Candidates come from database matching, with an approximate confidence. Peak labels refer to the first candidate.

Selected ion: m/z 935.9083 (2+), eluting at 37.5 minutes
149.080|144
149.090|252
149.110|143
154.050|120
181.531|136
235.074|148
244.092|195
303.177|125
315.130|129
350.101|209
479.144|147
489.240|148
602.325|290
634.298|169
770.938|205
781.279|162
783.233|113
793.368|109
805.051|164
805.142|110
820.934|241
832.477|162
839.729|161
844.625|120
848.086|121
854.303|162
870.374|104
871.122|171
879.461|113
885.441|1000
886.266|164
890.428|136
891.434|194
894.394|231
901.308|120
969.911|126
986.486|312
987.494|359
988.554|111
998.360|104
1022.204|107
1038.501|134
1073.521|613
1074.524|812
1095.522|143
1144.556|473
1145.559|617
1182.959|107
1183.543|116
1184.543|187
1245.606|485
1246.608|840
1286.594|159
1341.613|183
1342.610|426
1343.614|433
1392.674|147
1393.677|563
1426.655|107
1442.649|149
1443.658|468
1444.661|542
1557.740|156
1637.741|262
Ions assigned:
* 885.441 = y9
* 1074.524 = y11 13C
* 1145.559 = y12 13C
* 1073.521 = y11
* 1245.606 = y13
* 1144.556 = y12
* 987.494 = y10 13C
* 986.486 = y10
* 602.325 = y6
* 350.101 = b3
* 235.074 = b2
* 489.240 = y5
* 1392.674 = y14
* 479.144 = b4
* 315.130 = internal GEAG
* 303.177 = y3
Candidates:
1. SM[+15.9949]DEFTASTPADLGEAGR	0.99
Elemental formula: C76H119N21O32S; Monoisotopic mass: 1869.8051 Da; Error: -1.6 ppm; Intensity explained: 38%; From protein: Wings apart-like protein homolog (WAPL, Q7Z5K2)

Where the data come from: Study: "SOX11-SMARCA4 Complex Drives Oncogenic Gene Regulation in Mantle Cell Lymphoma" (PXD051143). Origin (species): Homo sapiens. Conditions of this sample: strain: JVM2; material: nuclear protein extract; genotype: BioID2-SOX11 fusion; treatment: doxycycline 0.1 ug/mL and biotin 50 uM; time: 24 h; extract: streptavidin pull-down of biotinylated proteins. Digestion of the proteins employed trypsin. Instrument and fragmentation method: Orbitrap Fusion Lumos, HCD.